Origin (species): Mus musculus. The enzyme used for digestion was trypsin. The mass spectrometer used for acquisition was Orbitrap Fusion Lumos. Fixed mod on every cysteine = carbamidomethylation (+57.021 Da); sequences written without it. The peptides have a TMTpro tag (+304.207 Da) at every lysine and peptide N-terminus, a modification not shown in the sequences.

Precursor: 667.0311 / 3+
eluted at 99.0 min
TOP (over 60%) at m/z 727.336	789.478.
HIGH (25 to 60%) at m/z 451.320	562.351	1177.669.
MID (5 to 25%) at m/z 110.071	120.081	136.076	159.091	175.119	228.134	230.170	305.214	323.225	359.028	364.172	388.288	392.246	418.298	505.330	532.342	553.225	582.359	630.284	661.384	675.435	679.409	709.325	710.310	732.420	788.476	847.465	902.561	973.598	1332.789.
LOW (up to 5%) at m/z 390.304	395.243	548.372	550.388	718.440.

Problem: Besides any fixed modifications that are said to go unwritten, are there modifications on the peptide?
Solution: No, nothing to report.

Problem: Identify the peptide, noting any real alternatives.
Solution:
1) SLGLNLALADPPENDR (confidence 99%)

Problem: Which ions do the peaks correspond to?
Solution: y1 = 175.119, LN internal = 228.134, tag ion = 305.214, y6^2 = 364.172, b1 = 392.246, b2 = 505.330, PPEND internal = 553.225, b3 = 562.351, y5 = 630.284, b4 = 675.435, y6-18 = 709.325, y6-17 = 710.310, y6 = 727.336, b5 = 789.478, b6 = 902.561, b7 = 973.598

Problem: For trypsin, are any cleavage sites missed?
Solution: None.